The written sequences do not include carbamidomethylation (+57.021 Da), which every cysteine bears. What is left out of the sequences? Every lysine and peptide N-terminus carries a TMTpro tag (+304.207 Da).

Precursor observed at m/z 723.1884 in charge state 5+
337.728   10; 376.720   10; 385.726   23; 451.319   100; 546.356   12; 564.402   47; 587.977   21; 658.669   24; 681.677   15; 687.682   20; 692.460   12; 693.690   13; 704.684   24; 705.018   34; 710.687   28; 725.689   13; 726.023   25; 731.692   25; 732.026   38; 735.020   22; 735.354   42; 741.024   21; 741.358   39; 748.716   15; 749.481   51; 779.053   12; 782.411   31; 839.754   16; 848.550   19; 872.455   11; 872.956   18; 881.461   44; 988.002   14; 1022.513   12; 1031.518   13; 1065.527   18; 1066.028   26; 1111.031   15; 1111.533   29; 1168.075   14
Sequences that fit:
1. IQHSITAQDHQPTPDSCIISMVVGQLK	0.99
Modifications: only the fixed ones
Precursor error: -1.1 ppm
Matched intensity: 56%
Source protein: Nuclear transport factor 2 (NUTF2, P61970)
Organism: Homo sapiens
Stretches of unproven order: I1-Q2, H3-S4, I5-Q11, P12-T13, P14-D15, I18-V22
What each peak is: b4-H2O^2+ at 376.720; b4^2+ at 385.726; y1 at 451.319; b2 at 546.356; y2 at 564.402; b13^3+ at 587.977; b15^3+ at 658.669; b16^3+ at 687.682; y3 at 692.460; b17^3+ at 741.024; b17^3+ 13C at 741.358; y4 at 749.481; b11^2+ at 782.411; y5 at 848.550; b13-H2O^2+ at 872.455; b13-NH3^2+ at 872.956; b13^2+ at 881.461; b17^2+ at 1111.031; b17^2+ 13C at 1111.533

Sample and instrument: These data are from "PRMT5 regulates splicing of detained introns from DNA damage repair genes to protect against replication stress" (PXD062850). The biological material was derived from Homo sapiens. The sample: material: Merkel cell carcinoma cells. enzyme=trypsin. Note that the data were acquired on Orbitrap Eclipse with HCD fragmentation.